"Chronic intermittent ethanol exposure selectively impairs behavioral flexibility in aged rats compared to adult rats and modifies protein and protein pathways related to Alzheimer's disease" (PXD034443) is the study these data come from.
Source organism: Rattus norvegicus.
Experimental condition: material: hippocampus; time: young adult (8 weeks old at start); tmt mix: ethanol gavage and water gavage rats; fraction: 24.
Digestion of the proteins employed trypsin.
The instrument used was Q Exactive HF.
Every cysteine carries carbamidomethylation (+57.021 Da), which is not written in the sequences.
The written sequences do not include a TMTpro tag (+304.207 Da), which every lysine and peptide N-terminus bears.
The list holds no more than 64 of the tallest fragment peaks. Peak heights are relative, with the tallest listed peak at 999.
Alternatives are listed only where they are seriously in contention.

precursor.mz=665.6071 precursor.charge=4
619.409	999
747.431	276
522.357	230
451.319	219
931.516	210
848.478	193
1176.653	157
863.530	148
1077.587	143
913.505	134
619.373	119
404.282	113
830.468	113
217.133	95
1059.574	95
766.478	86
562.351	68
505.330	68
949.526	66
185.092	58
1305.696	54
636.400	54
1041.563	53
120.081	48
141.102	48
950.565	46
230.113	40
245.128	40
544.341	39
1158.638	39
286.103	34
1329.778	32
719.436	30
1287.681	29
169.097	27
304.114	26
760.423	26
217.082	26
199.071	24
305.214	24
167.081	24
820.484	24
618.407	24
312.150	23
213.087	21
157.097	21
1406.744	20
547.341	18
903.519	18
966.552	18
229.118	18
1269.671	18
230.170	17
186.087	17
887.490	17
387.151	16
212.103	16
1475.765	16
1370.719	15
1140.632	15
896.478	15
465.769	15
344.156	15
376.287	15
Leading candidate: VTGGQTTQVETSSESPFPAK
Conf.: 0.99
Mods: only the fixed ones
Calculated monoisotopic mass: 2658.3998 Da
Precursor error: -0.2 ppm
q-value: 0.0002
Protein: Microtubule-associated protein 2 (Map2, P15146)
Protein's organism: Rattus norvegicus
Annotation:
619.409	999 (y3)
747.431	276 (b5)
522.357	230 (y2)
451.319	219 (y1)
931.516	210 (b7-H2O)
848.478	193 (b6)
1176.653	157 (b9)
863.530	148 (y5)
1077.587	143 (b8)
913.505	134 (?)
619.373	119 (b4)
404.282	113 (b1)
830.468	113 (b6-H2O)
217.133	95 (internal-PF-CO)
1059.574	95 (b8-H2O)
766.478	86 (y4)
562.351	68 (b3)
505.330	68 (b2)
949.526	66 (b7)
185.092	58 (internal-SP)
1305.696	54 (b10)
636.400	54 (?)
1041.563	53 (?)
120.081	48 (immonium F)
141.102	48 (internal-PA-CO)
950.565	46 (y6)
230.113	40 (internal-QT)
245.128	40 (internal-PF)
544.341	39 (b3-H2O)
1158.638	39 (b9-H2O)
286.103	34 (internal-SSE-H2O)
1329.778	32 (?)
719.436	30 (a5)
1287.681	29 (b10-H2O)
169.097	27 (internal-PA)
304.114	26 (internal-SSE)
760.423	26 (?)
217.082	26 (internal-SE)
199.071	24 (internal-SE-H2O)
305.214	24 (cleaved tag)
167.081	24 (internal-SP-H2O)
820.484	24 (a6)
618.407	24 (?)
312.150	23 (?)
213.087	21 (?)
157.097	21 (internal-SP-CO)
1406.744	20 (b11)
547.341	18 (?)
903.519	18 (?)
966.552	18 (?)
229.118	18 (internal-VE)
1269.671	18 (?)
230.170	17 (?)
186.087	17 (internal-GQ)
887.490	17 (?)
387.151	16 (?)
212.103	16 (internal-QT-H2O)
1475.765	16 (b12-H2O)
1370.719	15 (?)
1140.632	15 (?)
896.478	15 (?)
465.769	15 (?)
344.156	15 (internal-TGGQ)
376.287	15 (a1)